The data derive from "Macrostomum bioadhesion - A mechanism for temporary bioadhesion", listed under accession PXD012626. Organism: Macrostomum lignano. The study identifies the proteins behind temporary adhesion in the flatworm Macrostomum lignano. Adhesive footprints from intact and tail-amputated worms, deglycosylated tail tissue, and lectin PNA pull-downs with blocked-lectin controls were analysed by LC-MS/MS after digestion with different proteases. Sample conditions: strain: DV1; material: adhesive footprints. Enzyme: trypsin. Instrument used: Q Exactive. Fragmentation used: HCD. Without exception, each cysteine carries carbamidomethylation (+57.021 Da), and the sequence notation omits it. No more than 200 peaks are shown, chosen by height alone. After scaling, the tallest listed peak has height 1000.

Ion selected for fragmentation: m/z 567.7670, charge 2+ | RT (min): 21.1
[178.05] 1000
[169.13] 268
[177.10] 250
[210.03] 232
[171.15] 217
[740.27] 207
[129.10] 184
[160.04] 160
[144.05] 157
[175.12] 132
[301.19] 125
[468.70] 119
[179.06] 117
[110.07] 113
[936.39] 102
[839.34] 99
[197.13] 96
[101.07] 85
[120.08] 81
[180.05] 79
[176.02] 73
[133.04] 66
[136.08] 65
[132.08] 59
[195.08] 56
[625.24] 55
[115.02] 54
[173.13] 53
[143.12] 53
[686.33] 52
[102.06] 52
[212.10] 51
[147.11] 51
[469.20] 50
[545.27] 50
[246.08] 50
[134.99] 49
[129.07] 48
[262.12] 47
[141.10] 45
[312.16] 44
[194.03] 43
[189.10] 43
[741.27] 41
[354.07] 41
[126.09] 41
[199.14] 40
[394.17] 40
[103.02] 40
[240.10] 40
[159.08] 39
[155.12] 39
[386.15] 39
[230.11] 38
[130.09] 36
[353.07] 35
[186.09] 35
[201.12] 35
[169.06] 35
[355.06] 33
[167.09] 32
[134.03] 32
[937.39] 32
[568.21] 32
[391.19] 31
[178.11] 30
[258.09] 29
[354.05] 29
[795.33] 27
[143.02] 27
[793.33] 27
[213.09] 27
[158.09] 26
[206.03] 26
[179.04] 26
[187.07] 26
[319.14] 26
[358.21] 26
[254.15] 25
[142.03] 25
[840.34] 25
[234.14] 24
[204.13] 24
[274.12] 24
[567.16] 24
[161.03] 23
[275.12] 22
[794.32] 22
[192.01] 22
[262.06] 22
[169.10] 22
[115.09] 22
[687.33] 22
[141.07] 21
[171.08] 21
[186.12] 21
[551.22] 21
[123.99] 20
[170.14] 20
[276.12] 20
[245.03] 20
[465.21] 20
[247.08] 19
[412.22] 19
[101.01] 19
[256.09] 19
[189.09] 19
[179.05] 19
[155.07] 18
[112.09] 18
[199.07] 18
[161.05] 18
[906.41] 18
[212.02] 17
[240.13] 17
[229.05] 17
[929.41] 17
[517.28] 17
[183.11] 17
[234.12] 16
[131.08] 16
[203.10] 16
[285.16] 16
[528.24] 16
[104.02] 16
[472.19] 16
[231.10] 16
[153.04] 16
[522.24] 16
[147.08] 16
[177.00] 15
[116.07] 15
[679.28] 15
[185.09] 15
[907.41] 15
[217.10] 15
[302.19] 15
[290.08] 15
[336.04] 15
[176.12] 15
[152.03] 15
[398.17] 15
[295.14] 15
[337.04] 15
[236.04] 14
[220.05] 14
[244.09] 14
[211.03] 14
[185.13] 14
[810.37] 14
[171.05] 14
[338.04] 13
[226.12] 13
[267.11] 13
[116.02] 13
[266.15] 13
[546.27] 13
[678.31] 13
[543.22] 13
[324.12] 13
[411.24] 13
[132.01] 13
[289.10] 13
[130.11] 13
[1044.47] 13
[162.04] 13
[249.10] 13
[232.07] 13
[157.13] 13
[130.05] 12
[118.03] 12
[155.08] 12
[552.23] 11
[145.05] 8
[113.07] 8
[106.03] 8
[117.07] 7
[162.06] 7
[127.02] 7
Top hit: VVPVDCACSK
Confidence: 0.99
Competing matches: n/a
Mods: only the fixed ones | Elemental formula: C46H79N13O16S2 | Monoisotopic mass: 1133.5209 Da | Mass error: -1.3 ppm | Measured neutral mass: 1133.519 Da | Residues the ladder does not order: none
Matched peaks: 129.10 y1-H2O+; 130.09 y1-NH3+; 130.11 y1-H2O+ isotope; 133.04 C(cam) immonium; 147.11 y1+; 171.15 a2+; 199.14 b2+; 234.14 y2+; 394.17 y3+; 465.21 y4+; 468.70 y8++; 469.20 y8++ isotope; 625.24 y5+; 740.27 y6+; 741.27 y6+ isotope; 839.34 y7+; 840.34 y7+ isotope; 936.39 y8+; 937.39 y8+ isotope